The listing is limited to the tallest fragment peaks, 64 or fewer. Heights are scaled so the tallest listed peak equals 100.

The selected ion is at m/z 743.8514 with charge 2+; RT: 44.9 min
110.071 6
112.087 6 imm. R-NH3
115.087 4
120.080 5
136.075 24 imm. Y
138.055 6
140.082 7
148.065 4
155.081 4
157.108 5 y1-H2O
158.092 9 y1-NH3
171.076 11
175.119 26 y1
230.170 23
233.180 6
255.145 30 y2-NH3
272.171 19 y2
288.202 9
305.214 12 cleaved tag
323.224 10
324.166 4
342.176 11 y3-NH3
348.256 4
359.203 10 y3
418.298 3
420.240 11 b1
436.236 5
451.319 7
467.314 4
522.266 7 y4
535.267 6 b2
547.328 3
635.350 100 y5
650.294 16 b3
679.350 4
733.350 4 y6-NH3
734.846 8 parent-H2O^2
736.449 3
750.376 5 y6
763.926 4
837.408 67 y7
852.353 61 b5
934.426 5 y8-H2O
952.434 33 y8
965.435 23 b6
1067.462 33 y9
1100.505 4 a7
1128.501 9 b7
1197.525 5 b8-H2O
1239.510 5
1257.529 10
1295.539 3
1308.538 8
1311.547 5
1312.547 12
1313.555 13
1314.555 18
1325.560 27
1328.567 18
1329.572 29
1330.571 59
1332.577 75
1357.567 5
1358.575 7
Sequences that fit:
1. [+304.2071]-DDDSDLYSPR (99%)
Mods: a TMTpro tag on the N-terminus; Theoretical neutral mass: 1485.6908 Da; Mass error: -1.7 ppm; Matched intensity: 56%; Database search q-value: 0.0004; Protein: Sorbin and SH3 domain-containing protein 1 (SORBS1, Q9BX66); Organism: Homo sapiens; Neutral mass: 1485.688 Da; Residues the ladder does not order: none

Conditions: Species sampled: Homo sapiens. Digestion protease: trypsin. MS instrument: Orbitrap Exploris 480 | fragmentation: HCD.